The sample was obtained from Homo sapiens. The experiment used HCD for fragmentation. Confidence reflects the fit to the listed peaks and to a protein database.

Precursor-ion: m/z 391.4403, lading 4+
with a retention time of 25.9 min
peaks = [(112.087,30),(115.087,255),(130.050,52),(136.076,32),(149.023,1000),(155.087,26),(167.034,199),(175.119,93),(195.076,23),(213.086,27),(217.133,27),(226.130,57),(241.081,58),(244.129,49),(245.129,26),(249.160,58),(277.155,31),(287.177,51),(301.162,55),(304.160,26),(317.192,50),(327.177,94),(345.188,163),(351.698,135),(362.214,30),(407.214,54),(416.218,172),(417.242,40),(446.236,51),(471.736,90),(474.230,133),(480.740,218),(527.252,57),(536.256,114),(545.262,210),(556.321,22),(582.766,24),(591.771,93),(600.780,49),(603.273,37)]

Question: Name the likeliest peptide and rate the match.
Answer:
  RSTEEEEERLER (prob. 0.99)

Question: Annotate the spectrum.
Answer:
m/z 112.087: imm(R-NH3)
m/z 175.119: y1
m/z 226.130: b2-H2O
m/z 287.177: y4++
m/z 304.160: y2
m/z 317.192: a3
m/z 327.177: b3-H2O
m/z 345.188: b3
m/z 351.698: y5++
m/z 407.214: y6-H2O++
m/z 416.218: y6++
m/z 417.242: y3
m/z 446.236: a4
m/z 471.736: y7-H2O++
m/z 474.230: b4
m/z 480.740: y7++
m/z 536.256: y8-H2O++
m/z 545.262: y8++
m/z 556.321: y4-NH3
m/z 600.780: y9-H2O++
m/z 603.273: b5